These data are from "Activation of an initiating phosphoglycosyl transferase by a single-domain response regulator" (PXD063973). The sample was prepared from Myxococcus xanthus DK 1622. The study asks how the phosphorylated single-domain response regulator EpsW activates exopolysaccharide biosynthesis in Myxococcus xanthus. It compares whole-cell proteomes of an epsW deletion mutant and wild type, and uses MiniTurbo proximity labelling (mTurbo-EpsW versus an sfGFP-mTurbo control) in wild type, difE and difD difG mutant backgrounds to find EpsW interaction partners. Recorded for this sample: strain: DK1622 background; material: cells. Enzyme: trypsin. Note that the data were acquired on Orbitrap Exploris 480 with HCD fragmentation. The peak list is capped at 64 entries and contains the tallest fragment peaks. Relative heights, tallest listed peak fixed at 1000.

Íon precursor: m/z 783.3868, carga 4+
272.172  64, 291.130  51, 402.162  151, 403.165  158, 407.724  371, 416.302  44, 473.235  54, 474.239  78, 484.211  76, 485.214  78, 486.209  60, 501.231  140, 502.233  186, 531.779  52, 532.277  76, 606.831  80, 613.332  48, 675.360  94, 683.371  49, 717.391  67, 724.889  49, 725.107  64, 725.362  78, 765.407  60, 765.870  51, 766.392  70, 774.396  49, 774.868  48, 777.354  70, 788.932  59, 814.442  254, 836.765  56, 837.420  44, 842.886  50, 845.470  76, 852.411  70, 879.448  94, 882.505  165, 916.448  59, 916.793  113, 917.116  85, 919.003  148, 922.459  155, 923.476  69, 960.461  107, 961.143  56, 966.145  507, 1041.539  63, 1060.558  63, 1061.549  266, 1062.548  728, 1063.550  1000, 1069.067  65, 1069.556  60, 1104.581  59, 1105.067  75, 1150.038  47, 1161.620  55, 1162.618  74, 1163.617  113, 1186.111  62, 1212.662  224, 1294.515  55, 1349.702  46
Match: AYMEGAHYANGEFIQVHPTSIPGEDKLR [0.90]
Modified residues: none
Precursor error: +6.5 ppm
Intensity explained: 35%
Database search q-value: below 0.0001
From protein: succinate dehydrogenase (sdhA, Q1D6J1)
Measured neutral mass: 3129.518 Da
Stretches of unproven order: A1-Y2, G5-A6, N10-E12, P18-I21, G23-D25, K26-R28
Assigned peaks: 416.30 is y3 +KLR, 717.39 is y6 +GED, 814.44 is y7 +P, 407.72 is y7++, 1212.66 is y11, 606.83 is y11++, 1349.70 is y12 +H, 675.36 is y12++, 724.89 is y13++ +V, 788.93 is y14++ +Q, 845.47 is y15++ +I, 919.00 is y16++ +F, 1069.07 is y19++ +NGE, 1104.58 is y20++ +A, 1186.11 is y21++ +Y, 836.77 is y22+++ +H, 879.45 is y24+++ +GA, 922.46 is y25+++ +E, 966.15 is y26+++ +M, 1294.52 is b12, 1060.56 is y19-NH3++, 1150.04 is b21-H2O++, 486.21 is HYAN internal